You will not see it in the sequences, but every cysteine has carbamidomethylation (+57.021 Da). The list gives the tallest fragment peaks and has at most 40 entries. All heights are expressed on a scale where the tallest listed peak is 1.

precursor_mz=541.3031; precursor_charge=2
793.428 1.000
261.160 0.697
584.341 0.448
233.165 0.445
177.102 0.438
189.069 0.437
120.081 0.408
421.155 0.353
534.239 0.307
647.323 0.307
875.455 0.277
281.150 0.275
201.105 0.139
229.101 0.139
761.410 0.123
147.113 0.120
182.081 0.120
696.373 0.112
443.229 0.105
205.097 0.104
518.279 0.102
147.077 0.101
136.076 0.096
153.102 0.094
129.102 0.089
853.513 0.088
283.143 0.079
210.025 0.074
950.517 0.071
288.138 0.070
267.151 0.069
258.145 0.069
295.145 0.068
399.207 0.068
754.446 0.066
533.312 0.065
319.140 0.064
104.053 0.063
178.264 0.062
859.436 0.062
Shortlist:
* PMVAVPPVGSK: leaning, 65%
Ion assignments:
m/z 147.11: y1
m/z 584.34: y6
m/z 754.45: y8
m/z 853.51: y9
m/z 229.10: b2
m/z 399.21: b4
m/z 129.10: y1-H2O
m/z 201.11: a2
m/z 104.05: imm M

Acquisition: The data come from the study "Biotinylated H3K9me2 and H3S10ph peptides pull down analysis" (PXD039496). The biological source of the sample is Mus musculus. Sample details: strain: EGFP-SSC cell line; material: spermatogonial stem cell lysate; time: 48 h differentiation co-culture; extract: biotin-streptavidin peptide pull-down, on-bead digest. The protease used was trypsin. The instrument in this experiment was Orbitrap Fusion Lumos. Fragments with a clear isotope pattern were recalculated as singly charged ions.